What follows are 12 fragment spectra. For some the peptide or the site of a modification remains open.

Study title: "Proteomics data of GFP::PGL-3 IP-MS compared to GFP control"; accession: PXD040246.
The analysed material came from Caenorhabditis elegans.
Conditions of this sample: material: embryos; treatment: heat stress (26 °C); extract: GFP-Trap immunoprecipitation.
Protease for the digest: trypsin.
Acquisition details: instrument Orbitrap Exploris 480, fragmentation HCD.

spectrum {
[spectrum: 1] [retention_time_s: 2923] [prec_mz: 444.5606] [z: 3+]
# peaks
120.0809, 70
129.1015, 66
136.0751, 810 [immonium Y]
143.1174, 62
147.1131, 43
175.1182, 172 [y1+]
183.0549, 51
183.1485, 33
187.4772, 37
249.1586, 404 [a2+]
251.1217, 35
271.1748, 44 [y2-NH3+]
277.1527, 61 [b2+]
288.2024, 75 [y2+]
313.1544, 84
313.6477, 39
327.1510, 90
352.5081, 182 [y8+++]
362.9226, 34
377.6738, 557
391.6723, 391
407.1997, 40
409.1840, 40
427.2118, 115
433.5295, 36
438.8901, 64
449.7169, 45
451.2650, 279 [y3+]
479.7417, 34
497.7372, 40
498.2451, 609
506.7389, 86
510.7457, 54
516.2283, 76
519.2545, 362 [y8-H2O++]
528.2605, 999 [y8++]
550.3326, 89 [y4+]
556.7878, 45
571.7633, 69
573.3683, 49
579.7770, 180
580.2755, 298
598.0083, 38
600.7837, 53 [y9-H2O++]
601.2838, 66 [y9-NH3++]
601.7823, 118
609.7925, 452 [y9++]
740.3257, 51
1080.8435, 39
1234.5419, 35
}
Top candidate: LYPLQEVYIR with a calcium ion in place of two protons (+37.947 Da); the site is not settled, 90%
Protein: Small ribosomal subunit protein eS1 (rps-3A, P48154)

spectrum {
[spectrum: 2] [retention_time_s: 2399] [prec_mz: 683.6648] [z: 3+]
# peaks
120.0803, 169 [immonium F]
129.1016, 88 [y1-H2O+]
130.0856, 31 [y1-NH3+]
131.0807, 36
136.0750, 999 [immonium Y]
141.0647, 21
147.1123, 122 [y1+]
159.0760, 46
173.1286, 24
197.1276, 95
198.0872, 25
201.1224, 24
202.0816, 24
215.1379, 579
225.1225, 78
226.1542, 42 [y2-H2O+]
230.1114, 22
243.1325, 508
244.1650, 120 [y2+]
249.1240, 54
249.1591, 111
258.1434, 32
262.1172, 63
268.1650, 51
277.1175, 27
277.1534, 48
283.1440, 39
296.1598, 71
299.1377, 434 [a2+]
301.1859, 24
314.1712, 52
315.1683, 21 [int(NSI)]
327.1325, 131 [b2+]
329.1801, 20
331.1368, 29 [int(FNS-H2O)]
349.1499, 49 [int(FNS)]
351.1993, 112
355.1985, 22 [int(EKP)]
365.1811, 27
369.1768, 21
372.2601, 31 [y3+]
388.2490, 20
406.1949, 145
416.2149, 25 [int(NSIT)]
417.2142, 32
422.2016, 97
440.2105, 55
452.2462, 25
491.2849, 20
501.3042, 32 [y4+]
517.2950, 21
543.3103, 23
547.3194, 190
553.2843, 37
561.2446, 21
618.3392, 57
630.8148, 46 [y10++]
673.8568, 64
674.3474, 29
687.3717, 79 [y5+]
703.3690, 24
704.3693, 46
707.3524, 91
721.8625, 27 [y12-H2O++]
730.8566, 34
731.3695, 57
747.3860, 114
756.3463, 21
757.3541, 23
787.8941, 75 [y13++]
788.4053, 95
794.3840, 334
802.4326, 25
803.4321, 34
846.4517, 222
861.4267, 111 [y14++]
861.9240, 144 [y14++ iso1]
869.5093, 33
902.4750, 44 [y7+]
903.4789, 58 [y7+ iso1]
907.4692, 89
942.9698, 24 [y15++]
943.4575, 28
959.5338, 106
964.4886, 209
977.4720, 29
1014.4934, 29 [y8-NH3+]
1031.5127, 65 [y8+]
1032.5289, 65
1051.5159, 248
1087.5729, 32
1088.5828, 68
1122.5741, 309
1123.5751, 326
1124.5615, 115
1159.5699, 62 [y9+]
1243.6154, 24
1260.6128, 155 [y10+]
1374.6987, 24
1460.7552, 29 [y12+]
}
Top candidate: YYFNSITQENTWEKPK via the M+1 peak, 99%
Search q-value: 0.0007 | Protein: WW domain-containing protein (tcer-1, Q95PX7)

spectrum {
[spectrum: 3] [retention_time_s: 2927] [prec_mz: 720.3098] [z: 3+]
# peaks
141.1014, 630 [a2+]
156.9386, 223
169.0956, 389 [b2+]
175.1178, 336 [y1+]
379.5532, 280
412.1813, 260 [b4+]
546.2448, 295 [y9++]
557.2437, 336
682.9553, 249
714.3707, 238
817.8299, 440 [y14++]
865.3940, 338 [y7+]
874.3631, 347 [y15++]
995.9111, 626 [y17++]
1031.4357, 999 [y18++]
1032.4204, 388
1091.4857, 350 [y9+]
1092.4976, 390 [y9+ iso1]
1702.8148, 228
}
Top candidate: PANELFGDSDPEGDEIFER with a sodium ion in place of a proton (+21.982 Da); the site is not settled, 40% or something else, 60%

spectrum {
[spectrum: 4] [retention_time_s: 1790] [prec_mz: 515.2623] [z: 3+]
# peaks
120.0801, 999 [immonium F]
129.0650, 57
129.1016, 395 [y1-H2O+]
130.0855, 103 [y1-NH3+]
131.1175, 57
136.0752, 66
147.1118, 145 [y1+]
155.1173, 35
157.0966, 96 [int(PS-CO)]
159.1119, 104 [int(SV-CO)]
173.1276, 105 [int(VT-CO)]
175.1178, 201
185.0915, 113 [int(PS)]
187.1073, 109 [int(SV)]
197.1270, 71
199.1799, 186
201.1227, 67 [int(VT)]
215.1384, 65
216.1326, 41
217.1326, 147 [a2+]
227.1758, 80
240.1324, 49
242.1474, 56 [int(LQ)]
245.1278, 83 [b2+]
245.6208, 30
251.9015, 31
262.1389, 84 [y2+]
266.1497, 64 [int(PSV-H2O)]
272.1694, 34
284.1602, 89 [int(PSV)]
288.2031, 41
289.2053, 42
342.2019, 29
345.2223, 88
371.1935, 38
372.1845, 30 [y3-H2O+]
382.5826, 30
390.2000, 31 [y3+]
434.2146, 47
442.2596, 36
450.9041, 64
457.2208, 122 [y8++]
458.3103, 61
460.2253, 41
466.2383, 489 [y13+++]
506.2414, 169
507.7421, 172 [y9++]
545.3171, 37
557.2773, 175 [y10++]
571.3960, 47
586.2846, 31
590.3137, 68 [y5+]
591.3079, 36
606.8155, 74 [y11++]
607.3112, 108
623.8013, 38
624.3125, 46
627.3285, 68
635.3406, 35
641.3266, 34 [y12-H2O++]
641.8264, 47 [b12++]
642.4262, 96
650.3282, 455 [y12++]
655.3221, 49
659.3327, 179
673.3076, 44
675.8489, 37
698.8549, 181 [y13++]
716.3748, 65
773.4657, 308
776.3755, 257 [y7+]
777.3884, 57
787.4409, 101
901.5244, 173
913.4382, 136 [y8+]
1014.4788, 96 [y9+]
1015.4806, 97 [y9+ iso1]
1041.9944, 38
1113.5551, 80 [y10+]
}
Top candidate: FPSVVTHGESLQS[Formyl]K, 90%
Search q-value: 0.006

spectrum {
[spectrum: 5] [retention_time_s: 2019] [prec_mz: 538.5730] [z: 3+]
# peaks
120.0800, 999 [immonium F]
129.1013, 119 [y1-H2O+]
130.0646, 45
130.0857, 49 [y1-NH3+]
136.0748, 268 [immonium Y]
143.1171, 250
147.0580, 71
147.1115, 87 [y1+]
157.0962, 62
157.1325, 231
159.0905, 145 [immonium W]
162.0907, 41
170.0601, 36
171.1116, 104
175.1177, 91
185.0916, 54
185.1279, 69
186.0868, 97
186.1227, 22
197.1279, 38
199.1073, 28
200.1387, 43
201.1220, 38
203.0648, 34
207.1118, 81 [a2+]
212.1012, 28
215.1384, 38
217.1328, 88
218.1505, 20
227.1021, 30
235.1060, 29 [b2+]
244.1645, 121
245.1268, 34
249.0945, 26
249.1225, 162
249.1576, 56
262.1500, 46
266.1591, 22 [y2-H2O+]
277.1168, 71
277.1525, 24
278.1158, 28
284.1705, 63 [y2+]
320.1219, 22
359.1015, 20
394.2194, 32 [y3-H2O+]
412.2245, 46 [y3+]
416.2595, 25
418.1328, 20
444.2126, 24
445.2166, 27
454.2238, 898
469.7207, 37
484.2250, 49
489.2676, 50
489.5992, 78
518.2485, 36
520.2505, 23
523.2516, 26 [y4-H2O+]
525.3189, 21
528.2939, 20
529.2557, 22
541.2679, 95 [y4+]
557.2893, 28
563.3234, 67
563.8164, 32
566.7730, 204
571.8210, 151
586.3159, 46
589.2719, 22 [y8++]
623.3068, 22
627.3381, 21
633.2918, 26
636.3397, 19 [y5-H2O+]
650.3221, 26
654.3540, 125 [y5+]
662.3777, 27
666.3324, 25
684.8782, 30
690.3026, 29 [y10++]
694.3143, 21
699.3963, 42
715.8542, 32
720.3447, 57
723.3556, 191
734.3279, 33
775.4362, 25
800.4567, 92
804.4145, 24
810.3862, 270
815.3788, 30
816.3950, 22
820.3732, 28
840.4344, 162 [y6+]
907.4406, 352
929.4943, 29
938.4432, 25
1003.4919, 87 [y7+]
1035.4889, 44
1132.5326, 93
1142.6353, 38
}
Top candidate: FSDSC[Propionamide]YWIEQHK, 75% or something else, 25%

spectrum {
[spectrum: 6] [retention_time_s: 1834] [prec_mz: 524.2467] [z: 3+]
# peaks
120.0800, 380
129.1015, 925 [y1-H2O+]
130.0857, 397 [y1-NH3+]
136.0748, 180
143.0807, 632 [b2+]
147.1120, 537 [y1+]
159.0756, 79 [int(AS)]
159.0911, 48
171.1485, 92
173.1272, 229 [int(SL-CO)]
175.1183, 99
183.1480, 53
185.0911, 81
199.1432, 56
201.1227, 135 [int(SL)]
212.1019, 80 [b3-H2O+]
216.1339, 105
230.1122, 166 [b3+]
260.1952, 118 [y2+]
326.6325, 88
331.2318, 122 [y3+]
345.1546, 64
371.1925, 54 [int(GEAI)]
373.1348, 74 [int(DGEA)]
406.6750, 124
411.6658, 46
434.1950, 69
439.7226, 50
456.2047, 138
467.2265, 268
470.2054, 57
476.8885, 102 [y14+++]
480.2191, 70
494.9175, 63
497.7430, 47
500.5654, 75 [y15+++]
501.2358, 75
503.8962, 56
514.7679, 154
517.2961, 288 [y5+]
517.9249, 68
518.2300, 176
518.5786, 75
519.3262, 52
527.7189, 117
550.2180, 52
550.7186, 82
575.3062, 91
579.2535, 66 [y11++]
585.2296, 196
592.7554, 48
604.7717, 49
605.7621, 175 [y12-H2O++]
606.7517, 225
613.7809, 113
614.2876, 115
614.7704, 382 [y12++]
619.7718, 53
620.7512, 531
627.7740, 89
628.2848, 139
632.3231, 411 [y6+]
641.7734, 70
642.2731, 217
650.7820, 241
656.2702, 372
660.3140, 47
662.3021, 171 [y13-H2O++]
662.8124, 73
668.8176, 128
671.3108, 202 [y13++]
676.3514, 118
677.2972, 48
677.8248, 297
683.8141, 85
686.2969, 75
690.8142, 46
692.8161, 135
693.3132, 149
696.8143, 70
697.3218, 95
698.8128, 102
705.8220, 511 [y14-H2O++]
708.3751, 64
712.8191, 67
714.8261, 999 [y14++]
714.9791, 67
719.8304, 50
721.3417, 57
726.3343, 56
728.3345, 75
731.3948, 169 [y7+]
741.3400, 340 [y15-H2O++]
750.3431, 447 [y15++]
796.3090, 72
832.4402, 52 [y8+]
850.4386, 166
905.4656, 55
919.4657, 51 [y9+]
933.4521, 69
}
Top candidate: AASLAAESTVDGEAIK plus a calcium ion in place of two protons (+37.947 Da), site not determined, 90%
Protein: Tetratricopeptide SHNi-TPR domain-containing protein (nasp-2, O17687)

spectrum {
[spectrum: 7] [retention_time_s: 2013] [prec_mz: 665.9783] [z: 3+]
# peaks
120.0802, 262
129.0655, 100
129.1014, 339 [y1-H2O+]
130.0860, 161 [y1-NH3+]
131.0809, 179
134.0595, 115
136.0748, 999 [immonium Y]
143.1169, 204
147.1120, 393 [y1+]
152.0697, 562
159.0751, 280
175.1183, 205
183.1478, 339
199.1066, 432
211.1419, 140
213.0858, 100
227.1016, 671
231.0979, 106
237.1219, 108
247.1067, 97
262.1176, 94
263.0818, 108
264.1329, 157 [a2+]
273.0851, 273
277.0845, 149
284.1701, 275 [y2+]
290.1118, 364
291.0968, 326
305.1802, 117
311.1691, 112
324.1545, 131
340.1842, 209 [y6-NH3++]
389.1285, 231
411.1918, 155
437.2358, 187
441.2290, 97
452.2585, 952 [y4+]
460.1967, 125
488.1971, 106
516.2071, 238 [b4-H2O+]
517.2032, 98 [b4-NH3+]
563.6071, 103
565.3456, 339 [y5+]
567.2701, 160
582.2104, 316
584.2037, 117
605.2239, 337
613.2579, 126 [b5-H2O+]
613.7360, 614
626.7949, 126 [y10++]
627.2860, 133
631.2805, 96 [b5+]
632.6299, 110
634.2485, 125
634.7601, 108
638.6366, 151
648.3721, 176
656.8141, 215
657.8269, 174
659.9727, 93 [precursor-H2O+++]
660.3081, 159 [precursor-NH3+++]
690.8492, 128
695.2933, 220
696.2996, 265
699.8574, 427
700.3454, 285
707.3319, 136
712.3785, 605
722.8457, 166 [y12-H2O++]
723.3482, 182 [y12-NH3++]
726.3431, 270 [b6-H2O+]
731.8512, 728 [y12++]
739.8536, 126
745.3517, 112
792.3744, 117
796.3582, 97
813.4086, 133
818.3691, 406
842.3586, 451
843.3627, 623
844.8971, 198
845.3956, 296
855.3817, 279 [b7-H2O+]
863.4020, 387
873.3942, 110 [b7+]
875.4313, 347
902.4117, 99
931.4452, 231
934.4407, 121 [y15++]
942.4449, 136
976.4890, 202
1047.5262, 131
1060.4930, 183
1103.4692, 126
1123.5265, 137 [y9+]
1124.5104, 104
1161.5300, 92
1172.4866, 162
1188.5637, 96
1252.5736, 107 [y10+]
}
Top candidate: QYP[Oxidation]EPIEM[Dioxidation]TYMLPAHK, 70% or QYPEPIEM[Dioxidation]TYM[Oxidation]LPAHK, 15% or something else, 15%
The fragments leave the site open.
Protein: Vitellogenin-6 (vit-6, P18948)

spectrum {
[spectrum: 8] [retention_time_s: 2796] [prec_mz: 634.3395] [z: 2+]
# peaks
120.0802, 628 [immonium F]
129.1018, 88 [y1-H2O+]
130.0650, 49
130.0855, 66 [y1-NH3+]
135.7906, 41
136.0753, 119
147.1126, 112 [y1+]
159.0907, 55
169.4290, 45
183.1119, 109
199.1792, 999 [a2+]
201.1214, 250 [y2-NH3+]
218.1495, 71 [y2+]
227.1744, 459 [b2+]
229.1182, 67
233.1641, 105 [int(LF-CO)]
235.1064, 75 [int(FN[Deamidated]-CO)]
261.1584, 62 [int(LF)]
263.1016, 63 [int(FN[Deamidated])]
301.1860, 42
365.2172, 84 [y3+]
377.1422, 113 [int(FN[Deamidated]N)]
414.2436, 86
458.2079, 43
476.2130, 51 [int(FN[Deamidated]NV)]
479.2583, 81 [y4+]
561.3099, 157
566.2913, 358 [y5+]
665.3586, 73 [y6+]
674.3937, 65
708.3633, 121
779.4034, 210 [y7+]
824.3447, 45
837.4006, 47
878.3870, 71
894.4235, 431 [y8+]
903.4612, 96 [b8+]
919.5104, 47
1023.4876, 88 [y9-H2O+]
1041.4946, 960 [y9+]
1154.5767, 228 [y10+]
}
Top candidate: ILFN[Deamidated]NVSNFAK, 98%
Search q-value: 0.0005 | Protein: Probable clathrin heavy chain 1 (chc-1, P34574)

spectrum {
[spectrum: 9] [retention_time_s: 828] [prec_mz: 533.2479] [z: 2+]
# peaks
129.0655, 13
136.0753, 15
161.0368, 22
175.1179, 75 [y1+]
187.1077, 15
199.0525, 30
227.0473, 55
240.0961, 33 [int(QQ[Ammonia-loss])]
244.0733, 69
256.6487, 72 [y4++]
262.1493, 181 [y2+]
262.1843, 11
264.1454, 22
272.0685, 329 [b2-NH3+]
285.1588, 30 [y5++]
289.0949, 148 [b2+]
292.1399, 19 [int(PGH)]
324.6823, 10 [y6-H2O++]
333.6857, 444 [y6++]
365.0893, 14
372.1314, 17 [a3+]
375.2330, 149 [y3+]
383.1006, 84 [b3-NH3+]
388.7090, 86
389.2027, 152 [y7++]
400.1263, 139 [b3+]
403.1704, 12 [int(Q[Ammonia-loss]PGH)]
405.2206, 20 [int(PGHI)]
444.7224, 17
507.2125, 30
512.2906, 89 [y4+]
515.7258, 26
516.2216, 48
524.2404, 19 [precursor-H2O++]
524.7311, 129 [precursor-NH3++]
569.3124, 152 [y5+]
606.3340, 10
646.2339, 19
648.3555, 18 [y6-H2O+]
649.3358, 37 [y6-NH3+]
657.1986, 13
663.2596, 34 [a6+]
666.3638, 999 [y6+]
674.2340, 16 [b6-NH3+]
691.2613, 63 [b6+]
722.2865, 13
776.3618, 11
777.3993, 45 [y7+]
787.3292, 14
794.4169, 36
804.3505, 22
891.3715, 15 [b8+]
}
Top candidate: C[Carbamidomethyl]QQ[Ammonia-loss]PGHISR, 70% or something else, 30%

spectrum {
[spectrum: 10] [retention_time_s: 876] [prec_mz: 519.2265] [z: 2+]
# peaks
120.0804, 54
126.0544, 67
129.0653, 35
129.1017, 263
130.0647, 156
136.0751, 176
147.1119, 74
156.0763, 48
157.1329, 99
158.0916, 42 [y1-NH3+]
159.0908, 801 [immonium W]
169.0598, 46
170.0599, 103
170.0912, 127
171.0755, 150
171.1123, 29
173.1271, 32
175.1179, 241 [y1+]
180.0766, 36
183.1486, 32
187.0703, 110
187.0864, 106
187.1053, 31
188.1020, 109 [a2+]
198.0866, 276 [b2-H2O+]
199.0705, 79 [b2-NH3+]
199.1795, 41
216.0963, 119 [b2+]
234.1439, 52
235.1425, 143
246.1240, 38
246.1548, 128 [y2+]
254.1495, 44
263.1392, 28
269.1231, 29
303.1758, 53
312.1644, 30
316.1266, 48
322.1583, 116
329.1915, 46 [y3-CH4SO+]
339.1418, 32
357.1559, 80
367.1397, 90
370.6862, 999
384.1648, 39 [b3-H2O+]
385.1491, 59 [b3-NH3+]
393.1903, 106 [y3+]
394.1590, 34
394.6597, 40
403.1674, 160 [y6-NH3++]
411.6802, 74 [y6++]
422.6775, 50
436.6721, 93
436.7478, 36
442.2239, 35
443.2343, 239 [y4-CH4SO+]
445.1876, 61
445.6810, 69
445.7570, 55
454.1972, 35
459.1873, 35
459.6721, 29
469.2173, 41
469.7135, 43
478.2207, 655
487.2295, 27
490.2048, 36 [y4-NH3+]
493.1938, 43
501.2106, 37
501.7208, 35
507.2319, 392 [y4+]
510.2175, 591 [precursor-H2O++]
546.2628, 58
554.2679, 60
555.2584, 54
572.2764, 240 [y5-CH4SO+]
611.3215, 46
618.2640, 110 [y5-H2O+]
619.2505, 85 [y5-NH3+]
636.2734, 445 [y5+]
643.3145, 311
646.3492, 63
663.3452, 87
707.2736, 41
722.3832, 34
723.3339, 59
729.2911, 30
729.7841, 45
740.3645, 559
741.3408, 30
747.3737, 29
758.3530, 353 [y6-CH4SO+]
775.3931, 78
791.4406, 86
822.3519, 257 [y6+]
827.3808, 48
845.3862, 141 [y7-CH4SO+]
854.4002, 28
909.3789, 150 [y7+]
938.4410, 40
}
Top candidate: QSWENM[Oxidation]AR, 99%
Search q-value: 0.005 | Protein: Tyramine beta-hydroxylase (tbh-1, Q9XTQ6)

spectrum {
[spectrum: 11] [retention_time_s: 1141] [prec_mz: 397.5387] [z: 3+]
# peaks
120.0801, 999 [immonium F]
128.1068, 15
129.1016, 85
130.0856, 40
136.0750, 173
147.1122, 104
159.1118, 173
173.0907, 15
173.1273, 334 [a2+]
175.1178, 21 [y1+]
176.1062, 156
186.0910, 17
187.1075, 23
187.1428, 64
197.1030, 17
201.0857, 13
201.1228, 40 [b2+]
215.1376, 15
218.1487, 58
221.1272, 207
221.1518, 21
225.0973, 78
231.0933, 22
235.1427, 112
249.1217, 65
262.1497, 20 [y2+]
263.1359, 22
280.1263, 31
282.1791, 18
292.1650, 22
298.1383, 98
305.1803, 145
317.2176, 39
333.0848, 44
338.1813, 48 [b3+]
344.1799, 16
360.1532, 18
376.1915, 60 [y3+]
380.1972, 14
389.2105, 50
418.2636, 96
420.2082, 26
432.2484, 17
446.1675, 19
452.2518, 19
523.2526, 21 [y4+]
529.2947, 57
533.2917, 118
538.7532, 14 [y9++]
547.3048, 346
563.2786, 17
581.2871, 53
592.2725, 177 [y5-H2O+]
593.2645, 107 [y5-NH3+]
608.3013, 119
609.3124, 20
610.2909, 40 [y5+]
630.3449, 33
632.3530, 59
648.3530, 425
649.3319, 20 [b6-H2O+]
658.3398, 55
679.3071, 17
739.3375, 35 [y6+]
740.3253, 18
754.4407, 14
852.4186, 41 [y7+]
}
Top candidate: ISHIESFNSR via the M+1 peak, 99%
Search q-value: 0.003 | Protein: EEA1 (eea-1, G5ED80)

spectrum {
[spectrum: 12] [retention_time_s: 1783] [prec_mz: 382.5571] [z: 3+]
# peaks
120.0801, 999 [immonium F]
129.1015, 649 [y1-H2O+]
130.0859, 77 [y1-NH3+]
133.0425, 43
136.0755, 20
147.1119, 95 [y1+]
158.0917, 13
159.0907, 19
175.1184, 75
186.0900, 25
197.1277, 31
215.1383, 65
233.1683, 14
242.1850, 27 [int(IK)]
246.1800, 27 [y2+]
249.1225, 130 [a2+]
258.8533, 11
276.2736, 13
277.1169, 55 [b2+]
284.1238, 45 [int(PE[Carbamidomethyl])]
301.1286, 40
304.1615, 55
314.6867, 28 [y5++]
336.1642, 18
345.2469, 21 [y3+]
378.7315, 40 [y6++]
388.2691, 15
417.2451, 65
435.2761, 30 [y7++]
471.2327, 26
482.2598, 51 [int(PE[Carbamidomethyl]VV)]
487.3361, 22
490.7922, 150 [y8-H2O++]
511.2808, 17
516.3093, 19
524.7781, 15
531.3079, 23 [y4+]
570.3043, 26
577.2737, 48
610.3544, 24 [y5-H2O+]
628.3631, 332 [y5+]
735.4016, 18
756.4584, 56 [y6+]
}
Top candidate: FEIKPE[Carbamidomethyl]VVK, 90%
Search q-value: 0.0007 | Protein: Vitellogenin-6 (vit-6, P18948)